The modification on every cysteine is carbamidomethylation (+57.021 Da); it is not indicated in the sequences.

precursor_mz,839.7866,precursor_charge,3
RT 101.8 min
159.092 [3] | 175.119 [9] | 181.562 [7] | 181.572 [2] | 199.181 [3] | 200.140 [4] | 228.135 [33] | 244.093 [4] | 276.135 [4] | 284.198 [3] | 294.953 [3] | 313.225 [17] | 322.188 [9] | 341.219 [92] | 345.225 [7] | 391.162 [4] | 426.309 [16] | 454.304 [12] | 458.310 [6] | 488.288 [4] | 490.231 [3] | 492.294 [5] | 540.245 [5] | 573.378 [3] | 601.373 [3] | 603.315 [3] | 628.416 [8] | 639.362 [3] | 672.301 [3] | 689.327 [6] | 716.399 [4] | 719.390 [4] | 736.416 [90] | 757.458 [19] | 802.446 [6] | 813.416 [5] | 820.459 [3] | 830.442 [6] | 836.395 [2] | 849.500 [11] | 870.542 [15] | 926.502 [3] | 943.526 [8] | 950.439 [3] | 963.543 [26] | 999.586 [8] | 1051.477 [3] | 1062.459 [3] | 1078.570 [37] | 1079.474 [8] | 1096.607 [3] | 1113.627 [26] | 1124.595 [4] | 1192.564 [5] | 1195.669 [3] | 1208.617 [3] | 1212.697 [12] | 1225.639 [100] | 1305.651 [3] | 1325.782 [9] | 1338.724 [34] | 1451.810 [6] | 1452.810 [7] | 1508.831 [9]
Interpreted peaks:
* 175.119 = y1
* 276.135 = b2
* 345.225 = y2
* 391.162 = int. FNE
* 454.304 = int. K(ac)IK(ac)
* 458.310 = y3
* 490.231 = int. VFNE
* 628.416 = y4
* 672.301 = b6-NH3
* 689.327 = b6
* 757.458 = y5
* 836.395 = b7
* 870.542 = y6
* 950.439 = b8
* 999.586 = y7
* 1062.459 = b9-NH3
* 1079.474 = b9
* 1096.607 = y8-NH3
* 1113.627 = y8
* 1192.564 = b10
* 1195.669 = y9-NH3
* 1212.697 = y9
* 1305.651 = b11
* 1325.782 = y10
ID: FQEQGVFNEILVNEIEK(ac)IK(ac)R 90%
PTMs: acetylation on K17 and acetylation on K19
Molecular formula: C114H181N29O35
Error: +4.2 ppm
Backbone bonds with an ion: 15 of 19
Observed mass: 2516.338 Da

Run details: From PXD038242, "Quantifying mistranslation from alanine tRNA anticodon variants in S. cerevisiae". Species: Saccharomyces cerevisiae. Recorded for this sample: material: cells; medium: medium lacking leucine and uracil. Digestion of the proteins employed trypsin. Tandem mass spectra were obtained on Orbitrap Eclipse by means of HCD fragmentation.